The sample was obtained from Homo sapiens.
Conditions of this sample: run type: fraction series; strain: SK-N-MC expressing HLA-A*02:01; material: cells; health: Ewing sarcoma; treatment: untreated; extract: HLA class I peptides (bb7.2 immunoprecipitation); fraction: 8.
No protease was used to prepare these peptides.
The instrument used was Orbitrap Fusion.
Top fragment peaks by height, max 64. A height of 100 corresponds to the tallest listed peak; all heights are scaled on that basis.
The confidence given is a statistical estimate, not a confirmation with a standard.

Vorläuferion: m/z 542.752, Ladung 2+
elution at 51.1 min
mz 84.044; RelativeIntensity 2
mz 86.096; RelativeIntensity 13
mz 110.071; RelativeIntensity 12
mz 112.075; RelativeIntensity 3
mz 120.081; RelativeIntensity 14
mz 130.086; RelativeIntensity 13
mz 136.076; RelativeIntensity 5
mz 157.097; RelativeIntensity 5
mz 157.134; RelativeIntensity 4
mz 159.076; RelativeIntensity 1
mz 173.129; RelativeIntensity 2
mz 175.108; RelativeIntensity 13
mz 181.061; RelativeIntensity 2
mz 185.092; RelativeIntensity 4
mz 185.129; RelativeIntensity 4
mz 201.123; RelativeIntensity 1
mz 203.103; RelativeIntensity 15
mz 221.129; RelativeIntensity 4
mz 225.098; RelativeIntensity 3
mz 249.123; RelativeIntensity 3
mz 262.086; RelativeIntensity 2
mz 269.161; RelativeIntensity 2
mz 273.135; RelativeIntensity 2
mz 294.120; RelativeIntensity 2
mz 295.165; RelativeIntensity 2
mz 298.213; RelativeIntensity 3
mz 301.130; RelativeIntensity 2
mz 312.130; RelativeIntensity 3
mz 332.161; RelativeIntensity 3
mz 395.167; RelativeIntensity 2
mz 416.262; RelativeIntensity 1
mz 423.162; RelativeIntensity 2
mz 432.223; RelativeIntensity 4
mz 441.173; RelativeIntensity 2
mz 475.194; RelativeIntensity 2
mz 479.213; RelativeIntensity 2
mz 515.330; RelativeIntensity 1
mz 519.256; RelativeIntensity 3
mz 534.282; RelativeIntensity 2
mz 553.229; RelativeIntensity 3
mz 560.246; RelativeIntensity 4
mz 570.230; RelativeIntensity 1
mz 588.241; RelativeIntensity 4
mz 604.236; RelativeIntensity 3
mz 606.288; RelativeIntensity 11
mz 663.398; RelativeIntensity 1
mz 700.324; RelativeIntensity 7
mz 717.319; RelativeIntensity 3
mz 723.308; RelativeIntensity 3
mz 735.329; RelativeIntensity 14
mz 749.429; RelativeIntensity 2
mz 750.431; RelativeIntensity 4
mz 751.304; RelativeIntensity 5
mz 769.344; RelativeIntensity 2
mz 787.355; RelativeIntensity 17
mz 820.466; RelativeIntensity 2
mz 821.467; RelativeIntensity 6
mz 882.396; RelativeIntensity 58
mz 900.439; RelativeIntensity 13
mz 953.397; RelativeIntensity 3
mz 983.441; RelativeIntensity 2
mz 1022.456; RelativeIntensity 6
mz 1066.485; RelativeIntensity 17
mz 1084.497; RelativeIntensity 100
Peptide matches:
1. TTFESSHYL (0.99)
Modified residues: none
Calculated mass: 1083.4873 Da
Explained intensity: 64%
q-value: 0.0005
Protein: DNA damage-binding protein 1 (DDB1, Q16531)
Residues whose order the peaks leave open: none
Peaks accounted for:
1084.497  parent
882.396  y7
203.103  b2
120.081  Imm-F
735.329  y6
86.096  Imm-L/I
175.108  a2
110.071  Imm-H
606.288  y5
136.076  Imm-Y
185.092  b2-18
432.223  y3
332.161  b3-18
312.130  internal SSH
717.319  y6-18
519.256  y4
953.397  b8
441.173  internal ESSH
475.194  internal SSHY
295.165  y2
983.441  y8
479.213  b4
84.044  Imm-E-18
294.120  internal SSH-18
Likely co-fragmented peptide: NM[+15.9949]ASFVRQL, charge 2, m/z 541.28; its peaks: b2 262.086, y3 416.262, y4 515.330, y6 749.429, y7 820.466